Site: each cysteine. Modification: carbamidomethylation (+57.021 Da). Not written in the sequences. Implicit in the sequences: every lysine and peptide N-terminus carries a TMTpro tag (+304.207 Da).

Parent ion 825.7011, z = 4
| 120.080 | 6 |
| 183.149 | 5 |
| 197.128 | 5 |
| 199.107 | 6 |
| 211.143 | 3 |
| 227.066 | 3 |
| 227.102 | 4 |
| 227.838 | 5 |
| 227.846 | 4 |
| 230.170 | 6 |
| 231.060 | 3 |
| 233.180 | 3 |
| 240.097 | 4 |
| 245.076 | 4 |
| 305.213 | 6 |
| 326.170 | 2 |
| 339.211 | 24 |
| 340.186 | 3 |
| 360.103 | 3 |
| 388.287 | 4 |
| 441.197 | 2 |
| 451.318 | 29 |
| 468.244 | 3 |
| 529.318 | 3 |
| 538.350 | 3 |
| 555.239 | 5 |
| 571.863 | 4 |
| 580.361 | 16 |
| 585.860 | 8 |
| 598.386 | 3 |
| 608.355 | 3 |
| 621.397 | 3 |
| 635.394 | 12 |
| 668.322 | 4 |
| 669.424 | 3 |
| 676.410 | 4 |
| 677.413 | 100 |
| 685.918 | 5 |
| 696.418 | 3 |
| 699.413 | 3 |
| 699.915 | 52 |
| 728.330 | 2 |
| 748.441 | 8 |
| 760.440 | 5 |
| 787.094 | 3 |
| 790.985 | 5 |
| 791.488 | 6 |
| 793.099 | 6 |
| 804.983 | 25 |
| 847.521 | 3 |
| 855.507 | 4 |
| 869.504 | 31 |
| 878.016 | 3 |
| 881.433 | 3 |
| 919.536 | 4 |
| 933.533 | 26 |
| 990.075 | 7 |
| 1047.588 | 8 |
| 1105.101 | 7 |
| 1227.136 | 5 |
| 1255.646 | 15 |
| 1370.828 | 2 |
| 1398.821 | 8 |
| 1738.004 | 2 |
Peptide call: TTTPRPVIVEPLEQLDDEDGLPEK
How sure: 99%
Molecular formula: C133[13C]14H241N31[15N]4O49; Monoisotopic mass: 3298.7793 Da; Protein: Splicing factor, proline- and glutamine-rich (SFPQ, P23246); Protein's organism: Homo sapiens; Termini: one end was not made by the enzyme
Peak annotations: PL-CO internal (183.149); PV internal (197.128); TP internal (199.107); PL internal (211.143); DE-H2O internal (227.066); EP internal (227.102); DD internal (231.060); DE internal (245.076); whole tag (305.213); VEP internal (326.170); y3(2+) (339.211); EPL internal (340.186); DDE internal (360.103); y1 (451.318); PLEQ internal (468.244); b7(2+) (529.318); y2 (580.361); b8(2+) (585.860); b3 (608.355); b9(2+) (635.394); y3 (677.413); b10(2+) (699.915); b11(2+) (748.441); b12(2+) (804.983); y5 (847.521); b13(2+) (869.504); b14(2+) (933.533); b15(2+) (990.075); b16(2+) (1047.588); b17(2+) (1105.101); b19(2+) (1227.136); b20(2+) (1255.646); a10 (1370.828); b10 (1398.821); b13 (1738.004)

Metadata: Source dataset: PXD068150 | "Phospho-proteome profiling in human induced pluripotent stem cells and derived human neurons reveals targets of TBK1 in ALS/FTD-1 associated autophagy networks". Sample from Homo sapiens. Experimental condition: method: TMTpro 18-plex, Orbitrap HCD MS2. The peptides result from digestion with trypsin. The technique used to fragment the peptides was HCD.